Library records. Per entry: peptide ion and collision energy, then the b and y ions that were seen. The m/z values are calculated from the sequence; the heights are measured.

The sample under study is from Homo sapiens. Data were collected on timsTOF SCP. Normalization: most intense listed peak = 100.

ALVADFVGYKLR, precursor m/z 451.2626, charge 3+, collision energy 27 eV
(636.383,100) y5+
(735.451,77) y6+
(499.277,74) y8++
(288.203,63) y2+
(416.298,44) y3+
(584.330,42) y10++
(882.520,34) y7+
(579.361,33) y4+
(534.795,32) y9++
(1068.584,26) y9+
(284.197,19) b3+
(997.547,17) y8+

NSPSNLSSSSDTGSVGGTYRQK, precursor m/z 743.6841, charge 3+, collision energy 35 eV
(454.751,100) y8++
(787.358,97) b8+
(752.405,95) y6+
(865.421,92) y17++
(678.331,84) y13++
(808.879,82) y16++
(500.210,80) b5+
(405.217,71) y7++
(721.847,71) y14++
(526.778,69) y10++
(765.363,69) y15++
(922.443,68) y18++
(908.495,61) y8+
(577.302,60) y11++
(995.527,58) y9+
(613.294,55) b6+
(299.135,50) b3+
(431.272,49) y3+
(809.426,42) y7+
(594.336,41) y4+
(634.815,38) y12++
(1014.485,24) y20++
(965.959,9) y19++

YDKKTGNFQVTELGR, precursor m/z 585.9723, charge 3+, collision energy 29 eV
(575.315,100) y5+
(674.383,55) y6+
(475.259,27) y8++
(345.224,24) y3+
(279.098,23) b2+
(591.301,22) b10++
(401.725,20) y7++
(477.738,20) b8++
(532.280,19) y9++
(796.923,19) y14++
(739.410,17) y13++
(474.267,14) y4+
(636.335,14) b5+
(807.400,14) b7+
(404.203,12) b7++
(791.399,12) b14++
(706.346,11) b12++
(232.140,11) y2+
(541.767,11) b9++
(407.193,10) b3+
(641.825,10) b11++
(802.442,10) y7+
(954.468,7) b8+
(337.695,7) y6++
(675.362,6) y12++
(693.357,5) b6+
(949.510,5) y8+
(1082.526,2) b9+